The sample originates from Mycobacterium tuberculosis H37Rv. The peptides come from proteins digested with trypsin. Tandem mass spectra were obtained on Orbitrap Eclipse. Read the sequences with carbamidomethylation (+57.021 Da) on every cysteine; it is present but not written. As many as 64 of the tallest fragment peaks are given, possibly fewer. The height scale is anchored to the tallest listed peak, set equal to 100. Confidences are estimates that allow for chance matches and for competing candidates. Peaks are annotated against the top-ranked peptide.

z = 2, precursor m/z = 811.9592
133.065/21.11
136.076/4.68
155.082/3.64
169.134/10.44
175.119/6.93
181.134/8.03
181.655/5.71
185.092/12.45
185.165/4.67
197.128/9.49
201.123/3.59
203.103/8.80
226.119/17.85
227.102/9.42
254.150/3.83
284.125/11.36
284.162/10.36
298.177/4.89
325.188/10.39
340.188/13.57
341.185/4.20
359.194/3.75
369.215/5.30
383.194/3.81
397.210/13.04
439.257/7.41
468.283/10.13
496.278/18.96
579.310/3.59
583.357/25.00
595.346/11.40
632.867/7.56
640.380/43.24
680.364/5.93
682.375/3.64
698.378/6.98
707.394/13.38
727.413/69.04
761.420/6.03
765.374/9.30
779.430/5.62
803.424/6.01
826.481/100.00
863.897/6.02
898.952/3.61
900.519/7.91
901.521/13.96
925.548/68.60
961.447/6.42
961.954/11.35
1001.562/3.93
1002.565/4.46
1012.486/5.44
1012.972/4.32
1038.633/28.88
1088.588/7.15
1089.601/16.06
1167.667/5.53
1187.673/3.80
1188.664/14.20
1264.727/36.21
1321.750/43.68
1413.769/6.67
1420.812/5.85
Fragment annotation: 175.119 y1 +R, 583.357 y5, 640.380 y6 +G, 727.413 y7 +S, 826.481 y8 +V, 925.548 y9 +V, 1038.633 y10 +L, 1167.667 y11 +E, 1264.727 y12 +P, 632.867 y12 2+, 1321.750 y13 +G, 1420.812 y14 +V, 203.103 b2 +TT, 359.194 b4 +VG, 698.378 b7 +PEL, 185.092 b2-H2O, 284.162 b3-H2O, 341.185 b4-H2O, 680.364 b7-H2O, 779.430 b8-H2O, 155.082 internal-GP, 201.123 internal-TV, 227.102 internal-PE, 254.150 internal-VGP, 284.125 internal-GPE, 340.188 internal-PEL, 383.194 internal-VGPE, 397.210 internal-GPEL, 439.257 internal-PELV
Candidates:
1. TTVGPELVVSGPPLTR, probability 99%
Mods: none
Mass error: -0.0 ppm
Matched intensity: 65%
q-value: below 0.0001
From protein: Conserved protein (Rv0074, O53619)
Organism: Mycobacterium tuberculosis